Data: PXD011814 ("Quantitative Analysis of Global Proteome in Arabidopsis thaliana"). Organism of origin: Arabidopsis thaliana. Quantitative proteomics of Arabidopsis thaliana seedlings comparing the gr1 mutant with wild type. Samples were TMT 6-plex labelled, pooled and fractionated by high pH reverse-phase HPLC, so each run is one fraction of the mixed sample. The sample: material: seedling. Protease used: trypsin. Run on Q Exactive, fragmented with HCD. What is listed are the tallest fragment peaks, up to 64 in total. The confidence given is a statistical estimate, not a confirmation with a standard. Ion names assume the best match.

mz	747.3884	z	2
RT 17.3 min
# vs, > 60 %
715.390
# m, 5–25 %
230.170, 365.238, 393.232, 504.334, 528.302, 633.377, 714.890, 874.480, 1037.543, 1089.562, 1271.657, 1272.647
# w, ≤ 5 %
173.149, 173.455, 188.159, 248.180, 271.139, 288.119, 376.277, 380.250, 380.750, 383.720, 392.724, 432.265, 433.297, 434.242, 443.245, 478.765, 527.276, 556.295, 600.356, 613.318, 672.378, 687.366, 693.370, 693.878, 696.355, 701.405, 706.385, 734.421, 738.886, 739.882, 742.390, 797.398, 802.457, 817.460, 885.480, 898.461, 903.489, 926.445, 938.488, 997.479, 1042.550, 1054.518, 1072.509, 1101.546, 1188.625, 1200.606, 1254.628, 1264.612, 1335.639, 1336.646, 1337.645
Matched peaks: 230.170 (cleaved tag), 365.238 (a1), 376.277 (y1), 393.232 (b1), 433.297 (y2), 504.334 (y3), 528.302 (a2), 556.295 (b2), 613.318 (b3), 633.377 (y4), 696.355 (b4-CH4SO), 715.390 (prec-CH4SO++), 734.421 (y5), 738.886 (prec-NH3++), 797.398 (b5-CH4SO), 817.460 (y6-CH4SO), 874.480 (y7-CH4SO), 926.445 (b6-CH4SO), 938.488 (y7), 997.479 (b7-CH4SO), 1037.543 (y8-CH4SO), 1101.546 (y8)
Proposed peptide: [TMT6plex]-YYGM[Oxidation]TEAGK[TMT6plex] (confidence 0.99)
Mods: a TMT 6/10/11-plex tag on the N-terminus, oxidation on M4 and a TMT 6/10/11-plex tag on K9
Chemical formula: C61[13C]8H106N12[15N]2O20S
Monoisotopic mass: 1492.7638 Da
Share of listed intensity explained: 63%
Bonds covered: 8 of 8
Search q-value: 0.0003
Organism: Arabidopsis thaliana